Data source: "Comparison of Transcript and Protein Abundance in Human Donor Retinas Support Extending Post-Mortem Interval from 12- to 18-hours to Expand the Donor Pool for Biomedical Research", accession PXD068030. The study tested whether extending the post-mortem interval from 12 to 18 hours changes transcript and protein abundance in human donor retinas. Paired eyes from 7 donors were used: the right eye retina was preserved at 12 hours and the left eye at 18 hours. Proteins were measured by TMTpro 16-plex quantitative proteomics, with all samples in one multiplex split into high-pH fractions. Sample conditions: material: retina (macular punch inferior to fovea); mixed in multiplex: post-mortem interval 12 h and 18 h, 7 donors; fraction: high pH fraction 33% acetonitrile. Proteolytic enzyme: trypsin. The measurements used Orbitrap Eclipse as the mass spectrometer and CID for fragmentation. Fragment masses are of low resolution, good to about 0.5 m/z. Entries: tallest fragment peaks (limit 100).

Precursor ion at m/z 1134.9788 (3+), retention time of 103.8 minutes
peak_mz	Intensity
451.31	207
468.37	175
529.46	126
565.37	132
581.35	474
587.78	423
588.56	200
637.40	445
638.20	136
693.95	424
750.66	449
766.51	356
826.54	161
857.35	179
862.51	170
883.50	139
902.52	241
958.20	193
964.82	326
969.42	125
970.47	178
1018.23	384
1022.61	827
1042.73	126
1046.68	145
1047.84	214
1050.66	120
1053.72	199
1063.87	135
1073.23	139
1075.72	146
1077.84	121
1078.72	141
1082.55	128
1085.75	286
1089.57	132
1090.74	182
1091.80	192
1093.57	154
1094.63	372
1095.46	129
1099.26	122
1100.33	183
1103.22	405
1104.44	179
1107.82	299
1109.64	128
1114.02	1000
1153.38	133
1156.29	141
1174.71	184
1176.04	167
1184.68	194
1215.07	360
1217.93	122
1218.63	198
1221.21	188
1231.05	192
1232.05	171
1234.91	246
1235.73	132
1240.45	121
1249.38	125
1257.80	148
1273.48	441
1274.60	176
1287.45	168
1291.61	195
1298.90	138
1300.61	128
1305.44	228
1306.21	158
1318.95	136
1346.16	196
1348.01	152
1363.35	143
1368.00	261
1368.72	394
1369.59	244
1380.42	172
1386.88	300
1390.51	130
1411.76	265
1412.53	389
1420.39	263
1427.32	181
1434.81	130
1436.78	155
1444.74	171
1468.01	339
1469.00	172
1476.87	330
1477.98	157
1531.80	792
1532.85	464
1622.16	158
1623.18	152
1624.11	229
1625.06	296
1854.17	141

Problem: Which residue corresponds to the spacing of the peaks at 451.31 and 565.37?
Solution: Observed difference: 114.06. Matching residue: asparagine (N). Residue mass: 114.04.

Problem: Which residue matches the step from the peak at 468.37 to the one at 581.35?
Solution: The gap is 112.98, which matches leucine or isoleucine (L/I), residue mass 113.08.

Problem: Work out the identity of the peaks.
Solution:
ion	m/z
y1	451.31
y2	565.37
y9	1434.81
y10	1531.80
y10²⁺	766.51
y22²⁺	1363.35
y23²⁺	1411.76
b1	468.37
b2	581.35
b7	1075.72
b9²⁺	637.40
b10	1386.88
b10²⁺	693.95
b11²⁺	750.66
b17²⁺	1053.72
b24²⁺	1476.87
b8 or b19²⁺	1174.71
b24-H2O²⁺ or y24²⁺	1468.01
y10+i	1532.85

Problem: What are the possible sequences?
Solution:
  [TMTpro]-YLPPATQVVLISATLPHEILEM[Oxidation]TNK[TMTpro] (confidence 99%)

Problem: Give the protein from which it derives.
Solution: Eukaryotic initiation factor 4A-III (EIF4A3, P38919), residues 207 to 231.